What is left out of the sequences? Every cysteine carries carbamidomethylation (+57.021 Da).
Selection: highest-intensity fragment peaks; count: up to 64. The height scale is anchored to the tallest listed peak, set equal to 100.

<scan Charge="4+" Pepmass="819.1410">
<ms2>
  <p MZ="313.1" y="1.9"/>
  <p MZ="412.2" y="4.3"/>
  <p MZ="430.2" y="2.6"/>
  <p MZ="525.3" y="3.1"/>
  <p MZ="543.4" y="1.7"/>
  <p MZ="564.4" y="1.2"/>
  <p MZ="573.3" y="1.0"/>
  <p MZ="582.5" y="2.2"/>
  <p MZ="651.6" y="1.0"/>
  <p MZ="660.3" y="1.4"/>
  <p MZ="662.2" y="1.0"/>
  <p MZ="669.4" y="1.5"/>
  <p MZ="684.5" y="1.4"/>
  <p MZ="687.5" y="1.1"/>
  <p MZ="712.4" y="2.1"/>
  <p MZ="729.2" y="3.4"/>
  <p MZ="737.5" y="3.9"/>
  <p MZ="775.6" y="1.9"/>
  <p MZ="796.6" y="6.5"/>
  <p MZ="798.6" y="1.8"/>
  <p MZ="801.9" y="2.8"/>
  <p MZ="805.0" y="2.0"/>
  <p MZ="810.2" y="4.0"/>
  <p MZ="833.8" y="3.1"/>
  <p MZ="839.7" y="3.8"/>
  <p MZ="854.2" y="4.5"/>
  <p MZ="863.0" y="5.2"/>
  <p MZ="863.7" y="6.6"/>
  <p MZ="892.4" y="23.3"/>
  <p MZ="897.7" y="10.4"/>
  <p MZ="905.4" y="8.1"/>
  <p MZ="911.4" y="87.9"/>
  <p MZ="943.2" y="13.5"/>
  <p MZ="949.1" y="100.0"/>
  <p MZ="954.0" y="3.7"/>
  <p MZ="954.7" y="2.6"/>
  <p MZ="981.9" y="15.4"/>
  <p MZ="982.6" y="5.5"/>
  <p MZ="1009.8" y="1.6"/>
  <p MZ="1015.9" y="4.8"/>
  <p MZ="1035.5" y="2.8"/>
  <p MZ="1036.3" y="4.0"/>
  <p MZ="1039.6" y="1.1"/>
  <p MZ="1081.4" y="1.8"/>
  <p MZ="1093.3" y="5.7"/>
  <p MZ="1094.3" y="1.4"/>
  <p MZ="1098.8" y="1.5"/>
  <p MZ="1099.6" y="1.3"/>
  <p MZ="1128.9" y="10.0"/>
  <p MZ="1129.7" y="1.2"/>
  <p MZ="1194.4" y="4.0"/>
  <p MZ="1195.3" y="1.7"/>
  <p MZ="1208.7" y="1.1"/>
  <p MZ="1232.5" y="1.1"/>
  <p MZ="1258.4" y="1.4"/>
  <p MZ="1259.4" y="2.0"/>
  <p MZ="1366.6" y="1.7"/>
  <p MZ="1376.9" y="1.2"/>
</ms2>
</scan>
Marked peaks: 854.2 is y16++ | 897.7 is y17++ | 954.0 is y18++ | 1035.5 is y19++ | 1093.3 is y20++ | 1128.9 is y21++ | 1194.4 is y22++ | 796.6 is y22+++ | 839.7 is y23+++ | 892.4 is y25+++ | 911.4 is y26+++ | 949.1 is y27+++ | 981.9 is y28+++ | 430.2 is b5 | 905.4 is y26-H2O+++ | 412.2 is b5-H2O | 525.3 is b6-H2O | 943.2 is y27-H2O+++ or y27-NH3+++
Rank 1: TGATVIGSAEMADYLSSYHGVENVHGMNIGGK(+8)
Match confidence: 99%
Elemental formula: C133[13C]6H217N37[15N]2O48S2; Mass error: +0.8 ppm; Intensity explained: 78%; Taxon: Staphylococcus aureus; Measured neutral mass: 3272.535 Da

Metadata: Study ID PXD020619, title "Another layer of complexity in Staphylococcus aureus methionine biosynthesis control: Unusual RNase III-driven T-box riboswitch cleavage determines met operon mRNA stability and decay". Biological source: Staphylococcus aureus subsp. aureus str. Newman. Sample conditions: strain: Newman; material: cells; medium: chemically defined medium without methionine; treatment: methionine addition after methionine deprivation; dose: 10 mM methionine. The peptides result from digestion with trypsin. The fragment scans are low resolution (about ±0.5 m/z).